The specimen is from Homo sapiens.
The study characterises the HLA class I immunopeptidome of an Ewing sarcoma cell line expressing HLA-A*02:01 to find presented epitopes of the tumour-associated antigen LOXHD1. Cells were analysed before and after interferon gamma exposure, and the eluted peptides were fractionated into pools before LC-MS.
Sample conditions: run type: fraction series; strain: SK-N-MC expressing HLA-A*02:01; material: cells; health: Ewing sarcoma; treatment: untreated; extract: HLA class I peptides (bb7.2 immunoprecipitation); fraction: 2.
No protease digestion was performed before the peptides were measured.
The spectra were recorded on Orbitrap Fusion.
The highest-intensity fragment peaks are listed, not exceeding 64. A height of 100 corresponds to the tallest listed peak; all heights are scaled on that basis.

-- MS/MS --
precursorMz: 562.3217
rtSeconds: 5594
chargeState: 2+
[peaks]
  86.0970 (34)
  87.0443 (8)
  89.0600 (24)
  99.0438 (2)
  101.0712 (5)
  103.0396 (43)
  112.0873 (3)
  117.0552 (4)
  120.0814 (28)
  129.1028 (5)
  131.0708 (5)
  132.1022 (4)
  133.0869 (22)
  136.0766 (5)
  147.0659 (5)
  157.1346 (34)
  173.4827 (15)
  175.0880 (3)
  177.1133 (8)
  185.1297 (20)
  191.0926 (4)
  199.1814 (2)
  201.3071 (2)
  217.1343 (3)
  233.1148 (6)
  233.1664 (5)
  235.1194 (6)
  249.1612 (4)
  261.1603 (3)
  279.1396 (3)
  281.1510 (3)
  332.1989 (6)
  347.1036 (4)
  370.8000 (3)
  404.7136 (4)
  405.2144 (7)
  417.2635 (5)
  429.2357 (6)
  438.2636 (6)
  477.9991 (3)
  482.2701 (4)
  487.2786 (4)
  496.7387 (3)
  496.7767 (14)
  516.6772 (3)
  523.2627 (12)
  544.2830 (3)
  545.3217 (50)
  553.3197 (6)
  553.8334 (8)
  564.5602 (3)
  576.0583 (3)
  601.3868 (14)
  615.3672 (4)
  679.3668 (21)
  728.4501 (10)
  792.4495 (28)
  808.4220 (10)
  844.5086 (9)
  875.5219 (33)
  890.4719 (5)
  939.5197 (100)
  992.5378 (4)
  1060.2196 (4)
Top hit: ALFIRPFM(ox)L (prob. 99%)
Modified residues: oxidation on M8 | Formula: C55H86N12O11S | Mass error: +2.6 ppm | Backbone bonds with an ion: 6 of 8 | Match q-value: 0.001 | Protein's organism: Homo sapiens | Observed mass: 1122.629 Da | Residues the ladder does not order: A1-L2, P6-F7
Fragment annotation: {"L/I immonium": 86.0970, "R-NH3 immonium": 112.0873, "F immonium": 120.0814, "y1": 132.1022, "a2": 157.1346, "b2": 185.1297, "LF-CO internal": 233.1664, "LF internal": 261.1603, "y2": 279.1396, "b3": 332.1989, "FIR internal": 417.2635, "b8 2+": 496.7767, "y4": 523.2627, "parent-H2O 2+": 553.3197, "b5": 601.3868, "y5-CH4SO": 615.3672, "y5": 679.3668, "y6-CH4SO": 728.4501, "y6": 792.4495, "y7-CH4SO": 875.5219, "y7": 939.5197, "b8": 992.5378}